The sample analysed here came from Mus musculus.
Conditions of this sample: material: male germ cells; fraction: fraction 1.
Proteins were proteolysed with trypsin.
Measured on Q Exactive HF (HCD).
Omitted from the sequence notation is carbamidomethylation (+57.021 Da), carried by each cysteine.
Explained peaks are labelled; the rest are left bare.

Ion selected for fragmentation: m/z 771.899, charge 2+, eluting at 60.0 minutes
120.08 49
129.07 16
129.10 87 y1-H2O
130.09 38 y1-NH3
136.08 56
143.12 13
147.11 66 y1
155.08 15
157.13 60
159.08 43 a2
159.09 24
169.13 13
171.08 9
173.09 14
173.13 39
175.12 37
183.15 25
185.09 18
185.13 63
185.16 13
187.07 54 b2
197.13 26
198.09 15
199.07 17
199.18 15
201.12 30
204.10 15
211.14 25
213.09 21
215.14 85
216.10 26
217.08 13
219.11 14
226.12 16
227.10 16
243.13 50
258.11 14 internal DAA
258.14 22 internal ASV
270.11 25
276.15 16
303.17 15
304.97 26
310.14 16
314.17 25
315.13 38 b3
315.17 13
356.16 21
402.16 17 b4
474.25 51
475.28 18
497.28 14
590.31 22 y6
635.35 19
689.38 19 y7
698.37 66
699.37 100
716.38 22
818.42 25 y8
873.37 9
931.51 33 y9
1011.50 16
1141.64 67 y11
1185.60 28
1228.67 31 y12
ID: DAQSPLLEVDAASVK - confident, 99%
Modified residues: none; Formula: C66H111N17O25; Explained intensity: 30%; Cleavages seen: 8 of 14; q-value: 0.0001; Protein match: Protein TASOR (Tasor, Q69ZR9); Location: 833-847; Organism: Mus musculus; Observed mass: 1541.783 Da; Residues the ladder does not order: D1-A2, P5-L6, D10-V14